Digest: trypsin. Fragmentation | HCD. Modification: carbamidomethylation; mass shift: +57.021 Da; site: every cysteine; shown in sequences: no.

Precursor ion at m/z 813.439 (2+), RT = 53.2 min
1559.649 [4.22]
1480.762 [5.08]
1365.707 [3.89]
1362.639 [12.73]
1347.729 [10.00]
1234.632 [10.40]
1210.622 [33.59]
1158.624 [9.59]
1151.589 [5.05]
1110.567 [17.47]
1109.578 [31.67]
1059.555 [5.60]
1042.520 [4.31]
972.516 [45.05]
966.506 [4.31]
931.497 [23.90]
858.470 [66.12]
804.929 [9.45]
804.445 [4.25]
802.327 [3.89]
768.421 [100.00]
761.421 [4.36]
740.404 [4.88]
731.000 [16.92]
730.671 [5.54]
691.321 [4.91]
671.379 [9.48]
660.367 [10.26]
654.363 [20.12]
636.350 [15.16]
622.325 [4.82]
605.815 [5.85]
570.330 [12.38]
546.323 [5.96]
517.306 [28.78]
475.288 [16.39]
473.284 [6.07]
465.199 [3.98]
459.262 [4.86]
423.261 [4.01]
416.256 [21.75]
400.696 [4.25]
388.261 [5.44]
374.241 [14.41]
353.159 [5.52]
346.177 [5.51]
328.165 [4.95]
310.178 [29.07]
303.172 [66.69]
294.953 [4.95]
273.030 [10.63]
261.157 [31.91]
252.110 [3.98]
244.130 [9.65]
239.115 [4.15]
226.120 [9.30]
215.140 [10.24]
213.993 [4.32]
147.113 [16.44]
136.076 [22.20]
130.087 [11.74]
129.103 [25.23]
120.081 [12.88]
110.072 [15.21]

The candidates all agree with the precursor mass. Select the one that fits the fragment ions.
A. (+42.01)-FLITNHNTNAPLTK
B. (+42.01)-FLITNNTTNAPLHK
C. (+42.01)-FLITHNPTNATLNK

C, i.e. (+42.01)-FLITHNPTNATLNK. Count of matched b and y ions: 8 for A, 7 for B and 18 for C.

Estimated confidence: very strong, 99%
Ion assignments: 110.07 Imm-H; 120.08 Imm-F; 129.10 y1-H2O; 130.09 y1-NH3; 147.11 y1; 215.14 IT internal; 239.12 TH internal; 244.13 y2-NH3; 252.11 HN internal; 261.16 y2; 303.17 b2; 353.16 THN internal; 374.24 y3; 388.26 a3; 416.26 b3; 475.29 y4; 517.31 b4; 546.32 y5; 605.82 y11++; 636.35 b5-H2O; 654.36 b5; 660.37 y6; 761.42 y7; 804.93 precursor-NH3++; 858.47 y8; 966.51 b8; 972.52 y9; 1109.58 y10; 1151.59 b10; 1210.62 y11; 1234.63 b11-H2O